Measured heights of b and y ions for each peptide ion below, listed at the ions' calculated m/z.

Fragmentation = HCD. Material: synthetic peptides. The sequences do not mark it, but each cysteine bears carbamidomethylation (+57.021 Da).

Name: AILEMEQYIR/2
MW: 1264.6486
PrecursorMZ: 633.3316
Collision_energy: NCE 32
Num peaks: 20
175.12 25 y1
185.13 80 b2
288.20 11 y2
298.21 21 b3
354.69 1 y5^2
420.21 4 y6^2
427.26 8 b4
451.27 18 y3
484.73 1 y7^2
541.27 3 y8^2
558.30 1 b5
579.32 33 y4
687.34 1 b6
708.37 46 y5
815.40 1 b7
839.41 100 y6
968.45 90 y7
978.46 1 b8
1081.53 92 y8
1194.62 1 y9

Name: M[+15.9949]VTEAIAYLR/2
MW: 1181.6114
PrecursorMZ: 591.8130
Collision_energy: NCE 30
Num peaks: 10
175.12 42 y1
247.11 45 b2
288.20 75 y2
348.16 20 b3
451.27 14 y3
522.30 34 y4
635.39 32 y5
706.42 31 y6
835.47 37 y7
936.51 100 y8

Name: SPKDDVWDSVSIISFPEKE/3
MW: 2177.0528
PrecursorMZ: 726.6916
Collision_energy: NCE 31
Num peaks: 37
148.06 4 y1
157.10 3 b3^2
185.09 3 b2
203.10 1 y3^2
251.63 1 y4^2
276.16 29 y2
313.19 2 b3
325.16 1 y5^2
405.20 5 y3
414.70 7 b7^2
425.22 2 y7^2
428.21 2 b4
472.21 20 b8^2
502.25 100 y4
515.73 21 b9^2
543.24 6 b5
565.26 4 b10^2
608.78 10 b11^2
642.31 34 b6
649.32 31 y5
665.32 1 b12^2
721.86 1 b13^2
736.35 40 y6
765.38 1 b14^2
828.39 10 b7
849.44 37 y7
943.42 12 b8
962.52 10 y8
1030.45 16 b9
1049.55 33 y9
1129.52 6 b10
1148.62 3 y10
1216.55 5 b11
1235.65 2 y11
1329.63 3 b12
1350.68 1 y12
1442.72 1 b13

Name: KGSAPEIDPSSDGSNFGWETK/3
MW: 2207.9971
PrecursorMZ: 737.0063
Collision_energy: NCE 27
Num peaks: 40
147.11 9 y1
221.13 1 b5^2
248.16 18 y2
273.16 1 b3
285.65 2 b6^2
344.19 15 b4
377.20 14 y3
384.19 2 y6^2
399.70 4 b8^2
448.23 8 b9^2
491.75 3 b10^2
513.24 1 y9^2
535.26 1 b11^2
563.28 10 y4
570.29 24 b6
570.75 1 y10^2
614.27 3 y11^2
620.30 34 y5
664.80 2 b14^2
683.37 29 b7
706.31 36 y13^2
721.82 3 b15^2
763.82 3 y14^2
767.37 18 y6
795.36 10 b16^2
798.40 100 b8
823.87 2 b17^2
881.42 17 y7
895.45 2 b9
933.41 2 y17^2
968.45 11 y8
982.48 14 b10
1025.47 20 y9
1069.52 5 b11
1140.50 14 y10
1184.54 3 b12
1227.53 12 y11
1241.56 2 b13
1314.56 5 y12
1411.61 5 y13

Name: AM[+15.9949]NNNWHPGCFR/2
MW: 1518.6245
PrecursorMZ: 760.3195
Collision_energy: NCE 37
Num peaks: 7
175.12 11 y1
636.29 100 y5
773.35 24 y6
959.43 16 y7
1073.47 8 y8
1187.52 6 y9
1301.56 6 y10

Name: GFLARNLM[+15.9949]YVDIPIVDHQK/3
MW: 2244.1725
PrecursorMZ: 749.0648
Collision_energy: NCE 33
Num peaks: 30
147.11 3 y1
205.10 7 b2
275.17 3 y2
318.18 5 b3
386.73 3 b7^2
389.22 1 b4
412.23 22 y3
418.73 34 y7^2
460.24 13 b8^2
475.28 2 y8^2
527.26 13 y4
541.78 9 b9^2
545.32 7 b5
626.33 24 y5
648.82 4 b11^2
659.36 6 b6
739.41 11 y6
772.45 12 b7
836.46 100 y7
919.48 34 b8
949.55 7 y8
964.51 1 y16^2
1021.05 1 y17^2
1064.57 20 y9
1082.55 17 b9
1163.64 3 y10
1181.61 3 b10
1296.64 35 b11
1326.71 1 y11
1409.72 5 b12

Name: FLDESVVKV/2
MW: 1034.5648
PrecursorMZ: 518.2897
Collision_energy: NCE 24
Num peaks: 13
118.09 9 y1
246.18 14 y2
261.16 31 b2
345.25 6 y3
376.19 5 b3
459.75 4 b8^2
531.35 6 y5
660.39 9 y6
691.33 5 b6
775.42 100 y7
790.40 7 b7
888.50 16 y8
918.49 6 b8

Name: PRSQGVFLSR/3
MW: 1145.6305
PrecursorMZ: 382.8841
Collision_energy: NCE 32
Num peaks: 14
175.12 29 y1
254.16 7 b2
261.66 5 y4^2
262.15 34 y2
263.64 5 b5^2
375.24 50 y3
469.25 7 b4
522.30 100 y4
525.30 4 y9^2
526.27 89 b5
621.37 4 y5
625.34 22 b6
678.39 3 y6
772.41 5 b7

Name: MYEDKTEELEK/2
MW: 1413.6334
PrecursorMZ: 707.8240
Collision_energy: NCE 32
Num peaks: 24
147.11 64 y1
276.16 37 y2
295.11 76 b2
389.24 28 y3
424.15 19 b3
438.74 8 y7^2
496.25 15 y8^2
513.71 2 b8^2
518.28 24 y4
539.18 15 b4
560.77 21 y9^2
642.30 85 y10^2
647.32 26 y5
667.28 6 b5
748.37 74 y6
768.32 13 b6
876.47 41 y7
897.37 8 b7
991.49 77 y8
1026.41 21 b8
1120.54 100 y9
1139.49 11 b9
1268.54 8 b10
1283.60 35 y10